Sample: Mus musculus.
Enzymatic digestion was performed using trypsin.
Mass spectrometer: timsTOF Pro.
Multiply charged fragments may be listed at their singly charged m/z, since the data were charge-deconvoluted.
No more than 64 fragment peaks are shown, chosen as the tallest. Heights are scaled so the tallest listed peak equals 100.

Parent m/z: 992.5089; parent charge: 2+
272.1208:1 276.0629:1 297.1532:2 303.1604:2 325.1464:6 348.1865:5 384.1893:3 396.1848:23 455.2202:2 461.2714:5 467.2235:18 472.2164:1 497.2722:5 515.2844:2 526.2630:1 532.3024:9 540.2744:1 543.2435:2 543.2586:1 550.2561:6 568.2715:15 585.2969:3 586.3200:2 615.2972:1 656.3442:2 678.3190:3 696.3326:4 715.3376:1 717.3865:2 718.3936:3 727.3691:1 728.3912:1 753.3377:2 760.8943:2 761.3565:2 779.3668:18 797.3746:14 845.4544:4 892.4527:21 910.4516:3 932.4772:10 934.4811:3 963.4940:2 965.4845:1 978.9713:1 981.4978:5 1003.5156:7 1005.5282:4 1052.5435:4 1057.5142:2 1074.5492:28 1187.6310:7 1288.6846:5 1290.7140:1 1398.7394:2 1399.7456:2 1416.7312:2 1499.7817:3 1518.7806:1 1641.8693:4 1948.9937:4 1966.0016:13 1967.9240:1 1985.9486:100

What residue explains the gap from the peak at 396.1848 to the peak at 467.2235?
They sit 71.0387 apart, and that matches alanine (A) (residue mass 71.0371).

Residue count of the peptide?
Residue count: 21.

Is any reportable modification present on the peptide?
Yes, specifically cyclisation to pyroglutamate on the N-terminus.

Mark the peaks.
297.1532,a4
325.1464,b4
348.1865,y3
396.1848,b5
461.2714,y4
467.2235,b6
515.2844,y5-NH3
532.3024,y5
540.2744,a7
550.2561,b7-H2O
568.2715,b7
586.3200,y6-NH3
678.3190,b8-H2O
696.3326,b8
717.3865,y7
779.3668,b9-H2O
797.3746,b9
845.4544,y8
892.4527,b10-H2O
910.4516,b10
932.4772,y9
963.4940,b11-H2O
981.4978,b11
1003.5156,y10
1052.5435,b12
1057.5142,y11-NH3
1074.5492,y11
1187.6310,y12
1288.6846,y13
1398.7394,y14-H2O
1399.7456,y14-H2O M+1
1416.7312,y14
1499.7817,y15-H2O
1641.8693,y17-H2O

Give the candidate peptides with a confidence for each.
(-17.03)-QAAAAATQTIAASQNAAISNK
Reliability: 0.99

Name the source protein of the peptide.
Talin-2 (Tln2, Q71LX4), residues 927 to 947.